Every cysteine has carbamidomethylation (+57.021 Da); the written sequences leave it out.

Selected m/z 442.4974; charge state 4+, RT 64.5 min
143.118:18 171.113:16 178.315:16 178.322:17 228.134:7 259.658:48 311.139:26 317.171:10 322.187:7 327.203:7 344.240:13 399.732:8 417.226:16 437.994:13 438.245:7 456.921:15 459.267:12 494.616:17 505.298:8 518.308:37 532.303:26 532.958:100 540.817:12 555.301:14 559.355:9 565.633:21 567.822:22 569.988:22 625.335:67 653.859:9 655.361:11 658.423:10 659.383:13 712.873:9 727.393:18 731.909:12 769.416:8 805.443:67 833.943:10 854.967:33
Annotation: 322.187 is y2 | 518.308 is y4 | 259.658 is y4++ | 317.171 is y5++ | 555.301 is z10++ | 655.361 is z12++ | 712.873 is z13++ | 769.416 is z14++ | 399.732 is b7++ | 532.303 is b10++ | 567.822 is b11++ | 625.335 is b12++ | 417.226 is b12+++ | 344.240 is c3 | 459.267 is c4 | 659.383 is c6 | 505.298 is c9++ | 540.817 is c10++ | 731.909 is c14++ | 805.443 is c15++ | 437.994 is precursor-H2O++++ | 143.118 is internal-GL-CO | 171.113 is internal-GL | 438.245 is internal-SRPP
Candidate peptides:
1. RGLDLSRPPAADPVFR (99%)
Modifications: none | Precursor mass error: +1.0 ppm | Precursor neutral mass: 1765.960 Da | Order not shown by the fragments: R1-G2, L5-S6, P13-V14

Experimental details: The proteins were cleaved with trypsin. Ions fragmented via EThcD.